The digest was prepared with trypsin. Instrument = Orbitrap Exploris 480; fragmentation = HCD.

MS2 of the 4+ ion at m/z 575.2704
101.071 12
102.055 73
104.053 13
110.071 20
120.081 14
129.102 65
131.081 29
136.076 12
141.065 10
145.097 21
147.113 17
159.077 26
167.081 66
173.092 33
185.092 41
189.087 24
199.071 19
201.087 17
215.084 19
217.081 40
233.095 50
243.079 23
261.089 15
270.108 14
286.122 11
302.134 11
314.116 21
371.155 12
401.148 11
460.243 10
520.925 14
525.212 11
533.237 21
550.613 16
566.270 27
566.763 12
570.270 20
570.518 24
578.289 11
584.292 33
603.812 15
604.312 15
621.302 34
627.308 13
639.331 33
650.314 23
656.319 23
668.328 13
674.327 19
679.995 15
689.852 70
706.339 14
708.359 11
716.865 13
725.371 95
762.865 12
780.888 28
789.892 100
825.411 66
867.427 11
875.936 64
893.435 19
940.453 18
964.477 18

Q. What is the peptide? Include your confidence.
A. EMASETAEATANKAGEMKEATK (confidence 0.99)

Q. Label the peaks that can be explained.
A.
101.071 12 [none]
102.055 73 [a1]
104.053 13 [immonium M]
110.071 20 [none]
120.081 14 [none]
129.102 65 [y1-H2O]
131.081 29 [int(AS-CO)]
136.076 12 [none]
141.065 10 [int(AS-H2O)]
145.097 21 [int(TA-CO)]
147.113 17 [y1]
159.077 26 [int(AS)]
167.081 66 [none]
173.092 33 [int(TA)]
185.092 41 [none]
189.087 24 [int(SE-CO)]
199.071 19 [int(SE-H2O)]
201.087 17 [int(AE)]
215.084 19 [none]
217.081 40 [int(SE)]
233.095 50 [a2]
243.079 23 [b2-H2O]
261.089 15 [b2]
270.108 14 [none]
286.122 11 [none]
302.134 11 [int(ETA)]
314.116 21 [b3-H2O]
371.155 12 [none]
401.148 11 [b4-H2O]
460.243 10 [y13+++]
520.925 14 [none]
525.212 11 [none]
533.237 21 [none]
550.613 16 [y16+++]
566.270 27 [none]
566.763 12 [none]
570.270 20 [none]
570.518 24 [none]
578.289 11 [none]
584.292 33 [y17+++]
603.812 15 [y11++]
604.312 15 [y11++ 13C]
621.302 34 [none]
627.308 13 [y18+++]
639.331 33 [y12++]
650.314 23 [none]
656.319 23 [y19+++]
668.328 13 [none]
674.327 19 [none]
679.995 15 [y20+++]
689.852 70 [y13++]
706.339 14 [none]
708.359 11 [none]
716.865 13 [y14-NH3++]
725.371 95 [y14++]
762.865 12 [none]
780.888 28 [y15-H2O++]
789.892 100 [y15++]
825.411 66 [y16++]
867.427 11 [y17-NH3++]
875.936 64 [y17++]
893.435 19 [y8]
940.453 18 [y18++]
964.477 18 [y9]

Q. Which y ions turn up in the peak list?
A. y1, y8, y9, y11, y12, y13, y14, y15, y16, y17, y18, y19 and y20.